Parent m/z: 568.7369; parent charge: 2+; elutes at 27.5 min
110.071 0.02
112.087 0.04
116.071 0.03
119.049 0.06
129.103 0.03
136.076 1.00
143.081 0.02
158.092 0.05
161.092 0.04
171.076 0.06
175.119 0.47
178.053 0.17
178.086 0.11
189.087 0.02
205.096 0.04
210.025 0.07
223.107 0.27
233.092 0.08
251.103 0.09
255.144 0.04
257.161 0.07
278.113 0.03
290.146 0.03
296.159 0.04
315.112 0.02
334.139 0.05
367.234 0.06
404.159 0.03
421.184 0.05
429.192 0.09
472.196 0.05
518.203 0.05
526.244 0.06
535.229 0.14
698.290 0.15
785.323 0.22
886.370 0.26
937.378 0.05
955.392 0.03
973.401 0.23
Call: YSTSYNMDR
P(correct): 0.99
Close rivals: nothing close
PTMs: none
Precursor error: -1.0 ppm
Species: Homo sapiens
Precursor neutral mass: 1135.459 Da
Residues whose order the peaks leave open: none
What each peak is:
112.087 → imm. R-NH3
136.076 → imm. Y
158.092 → y1-NH3
161.092 → internal-ST-CO
171.076 → internal-ST-H2O
175.119 → y1
189.087 → internal-ST
223.107 → a2
233.092 → b2-H2O
251.103 → b2
278.113 → internal-YN
290.146 → y2
334.139 → b3-H2O
404.159 → y3-NH3
421.184 → y3
518.203 → y4-NH3
535.229 → y4
698.290 → y5
785.323 → y6
886.370 → y7
955.392 → y8-H2O
973.401 → y8

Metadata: Sample from Homo sapiens. Sample details: material: liver tissue; method: LC-MS/MS, Q Exactive HF. The peptide ions were fragmented by HCD.